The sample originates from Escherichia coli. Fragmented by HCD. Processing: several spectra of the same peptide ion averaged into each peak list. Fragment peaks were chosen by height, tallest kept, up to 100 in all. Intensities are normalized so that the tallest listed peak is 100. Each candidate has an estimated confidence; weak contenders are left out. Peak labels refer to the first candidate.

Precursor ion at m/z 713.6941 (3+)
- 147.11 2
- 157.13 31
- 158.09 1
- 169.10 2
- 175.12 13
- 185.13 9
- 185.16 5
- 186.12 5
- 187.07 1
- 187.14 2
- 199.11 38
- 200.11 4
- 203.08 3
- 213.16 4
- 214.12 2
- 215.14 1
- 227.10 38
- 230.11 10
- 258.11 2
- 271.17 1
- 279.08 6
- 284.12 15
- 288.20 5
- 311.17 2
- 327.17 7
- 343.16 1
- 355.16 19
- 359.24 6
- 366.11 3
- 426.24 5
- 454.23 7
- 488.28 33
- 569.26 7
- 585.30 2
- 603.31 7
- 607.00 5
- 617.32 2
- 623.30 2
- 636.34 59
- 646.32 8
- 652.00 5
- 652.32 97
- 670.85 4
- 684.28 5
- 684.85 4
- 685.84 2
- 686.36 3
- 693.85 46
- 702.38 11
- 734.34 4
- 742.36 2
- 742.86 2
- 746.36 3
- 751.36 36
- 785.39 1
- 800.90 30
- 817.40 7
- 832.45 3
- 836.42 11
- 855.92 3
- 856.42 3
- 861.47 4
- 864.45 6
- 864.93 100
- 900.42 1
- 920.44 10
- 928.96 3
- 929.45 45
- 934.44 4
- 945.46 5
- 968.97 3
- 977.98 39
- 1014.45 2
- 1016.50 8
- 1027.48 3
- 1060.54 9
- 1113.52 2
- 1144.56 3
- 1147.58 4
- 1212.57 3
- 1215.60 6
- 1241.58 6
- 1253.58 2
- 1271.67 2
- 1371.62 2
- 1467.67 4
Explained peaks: y1 175.12, y2 288.20, y3 359.24, y4 488.28, y5 603.31, y6 702.38, y7 817.40, y11 1271.67, y11++ 636.34, y12++ 693.85, y13++ 751.36, y14++ 800.90, y15++ 836.42, y16++ 864.93, y17++ 929.45, y18++ 977.98, y18+++ 652.32, b2 185.13, y1-NH3 158.09, y2-NH3 271.17, y5-H2O 585.30, y12-H2O++ 684.85, y13-H2O++ 742.36, y13-NH3++ 742.86, y16-H2O++ 855.92, y16-NH3++ 856.42, y17-H2O++ 920.44, y18-H2O++ 968.97, a2 157.13, int. EG 187.07, int. PE-CO 199.11, int. PE 227.10, int. EGA 258.11, int. PEG 284.12, int. GAVD 343.16, int. PEGA 355.16, int. PEGAV 454.23, int. PEGAVD 569.26
Best candidate: AIPEGAVDN(+0.98)GQLRDVN(+0.98)EAIR (very high)
Modified residues: deamidation on N9 and deamidation on N16
Theoretical neutral mass: 2138.0604 Da
Cleavages seen: 15 of 19
Protein: Ketol-acid reductoisomerase (NADP(+)) (ilvC, P05793)
Protein positions: 447-466
Taxon: Escherichia coli
Order taken from the database: A1-I2, G10-R13